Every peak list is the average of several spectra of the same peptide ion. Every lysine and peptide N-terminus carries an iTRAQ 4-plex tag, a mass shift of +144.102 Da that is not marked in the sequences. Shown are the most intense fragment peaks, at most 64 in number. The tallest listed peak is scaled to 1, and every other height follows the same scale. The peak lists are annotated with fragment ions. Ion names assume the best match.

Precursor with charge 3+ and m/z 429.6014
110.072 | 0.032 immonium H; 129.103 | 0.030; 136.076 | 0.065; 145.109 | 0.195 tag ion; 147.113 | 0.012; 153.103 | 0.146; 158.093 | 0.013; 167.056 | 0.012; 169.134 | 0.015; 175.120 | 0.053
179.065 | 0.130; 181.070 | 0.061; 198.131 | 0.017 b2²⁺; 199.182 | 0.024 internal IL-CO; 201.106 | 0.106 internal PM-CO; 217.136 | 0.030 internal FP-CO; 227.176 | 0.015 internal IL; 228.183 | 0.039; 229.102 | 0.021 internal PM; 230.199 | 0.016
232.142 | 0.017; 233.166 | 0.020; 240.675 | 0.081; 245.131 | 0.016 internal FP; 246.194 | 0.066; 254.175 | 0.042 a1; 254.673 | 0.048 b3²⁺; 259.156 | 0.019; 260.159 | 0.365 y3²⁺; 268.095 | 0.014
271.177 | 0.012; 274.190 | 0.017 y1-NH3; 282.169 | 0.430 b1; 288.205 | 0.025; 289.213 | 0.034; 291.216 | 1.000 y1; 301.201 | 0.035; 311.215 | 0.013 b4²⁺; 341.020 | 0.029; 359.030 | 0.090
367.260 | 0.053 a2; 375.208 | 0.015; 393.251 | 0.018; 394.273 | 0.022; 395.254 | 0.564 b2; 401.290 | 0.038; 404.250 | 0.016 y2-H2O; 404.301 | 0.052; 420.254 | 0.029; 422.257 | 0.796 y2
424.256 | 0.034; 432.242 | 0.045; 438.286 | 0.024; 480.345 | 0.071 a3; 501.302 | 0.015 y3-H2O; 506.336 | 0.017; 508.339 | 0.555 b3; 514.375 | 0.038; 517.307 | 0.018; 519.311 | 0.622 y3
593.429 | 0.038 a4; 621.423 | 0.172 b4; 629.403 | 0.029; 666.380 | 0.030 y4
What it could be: {"HILLFPMK": 0.99}
Modifications: only the fixed ones; Elemental formula: C57[13C]6H103N13[15N]2O11S; Calculated monoisotopic mass: 1285.7824 Da; Explained intensity: 79%; Bonds covered: 7 of 7

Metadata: The sample originates from Plasmodium falciparum. The peptide ions were fragmented by HCD.